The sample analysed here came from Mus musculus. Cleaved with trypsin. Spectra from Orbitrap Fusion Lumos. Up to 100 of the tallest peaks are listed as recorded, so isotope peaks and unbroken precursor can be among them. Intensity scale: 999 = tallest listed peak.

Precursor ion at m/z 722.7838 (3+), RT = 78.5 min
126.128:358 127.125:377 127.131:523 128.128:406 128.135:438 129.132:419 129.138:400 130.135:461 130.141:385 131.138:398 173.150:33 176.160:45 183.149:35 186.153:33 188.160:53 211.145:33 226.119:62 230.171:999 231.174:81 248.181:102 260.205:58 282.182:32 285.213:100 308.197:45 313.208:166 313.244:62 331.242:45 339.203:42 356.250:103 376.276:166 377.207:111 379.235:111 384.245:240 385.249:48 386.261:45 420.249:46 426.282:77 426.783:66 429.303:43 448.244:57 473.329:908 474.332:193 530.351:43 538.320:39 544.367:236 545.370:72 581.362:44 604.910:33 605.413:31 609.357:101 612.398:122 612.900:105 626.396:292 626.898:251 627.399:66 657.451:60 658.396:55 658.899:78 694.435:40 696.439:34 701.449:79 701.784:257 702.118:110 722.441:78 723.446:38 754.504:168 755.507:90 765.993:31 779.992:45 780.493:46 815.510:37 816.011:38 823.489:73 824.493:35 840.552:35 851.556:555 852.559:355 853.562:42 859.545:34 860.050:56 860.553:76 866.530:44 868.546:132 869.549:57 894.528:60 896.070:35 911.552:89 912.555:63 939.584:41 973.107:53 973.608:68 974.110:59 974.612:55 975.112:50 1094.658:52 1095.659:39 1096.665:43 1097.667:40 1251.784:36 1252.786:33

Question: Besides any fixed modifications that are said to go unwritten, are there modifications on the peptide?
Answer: Yes, it is modified: a TMT 6/10/11-plex tag on the N-terminus, oxidation on M1, a TMT 6/10/11-plex tag on K9 and a TMT 6/10/11-plex tag on K15.

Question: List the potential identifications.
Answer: (+229.16)-M(+15.99)APGALTAK(+229.16)PPLAPK(+229.16)
Confidence: 0.99

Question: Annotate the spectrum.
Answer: 376.28 is y1+, 473.33 is y2+, 544.37 is y3+, 657.45 is y4+, 754.50 is y5+, 851.56 is y6+, 426.28 is y6++, 604.91 is y7++, 860.05 is y13++, 377.21 is b1+, 448.24 is b2+, 658.40 is b9++, 384.25 is b2-CH4SO+, 538.32 is b4-CH4SO+, 609.36 is b5-CH4SO+, 722.44 is b6-CH4SO+, 823.49 is b7-CH4SO+, 894.53 is b8-CH4SO+, 1251.78 is b9-CH4SO+, 420.25 is a2+, 701.45 is precursor-CH4SO+++, 226.12 is APG internal, 282.18 is PLA internal, 308.20 is PPL internal, 339.20 is PGAL internal, 379.24 is PPLA internal, 530.35 is TAK(+229.16) internal, 230.17 is intact tag, 126.13 is tag reporter, 127.13 is tag reporter, 127.13 is tag reporter, 128.13 is tag reporter, 128.14 is tag reporter, 129.13 is tag reporter, 129.14 is tag reporter, 130.14 is tag reporter, 130.14 is tag reporter, 131.14 is tag reporter, 231.17 is intact tag isotope, 385.25 is b2-CH4SO+ isotope, 426.78 is y6++ isotope, 474.33 is y2+ isotope, 545.37 is y3+ isotope, 605.41 is y7++ isotope, 658.90 is b9++ isotope, 723.45 is b6-CH4SO+ isotope, 755.51 is y5+ isotope, 824.49 is b7-CH4SO+ isotope, 852.56 is y6+ isotope, 853.56 is y6+ 2nd isotope, 860.55 is y13++ isotope, 1252.79 is b9-CH4SO+ isotope

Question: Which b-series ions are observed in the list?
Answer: b1, b2 and b9.

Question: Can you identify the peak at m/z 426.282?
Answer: The m/z 426.282 peak is y6++, meaning the last 6 residues (PPLAPK), charge 2+.

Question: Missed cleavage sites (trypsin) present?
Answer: None.

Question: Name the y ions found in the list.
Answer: y1, y2, y3, y4, y5, y6, y7 and y13.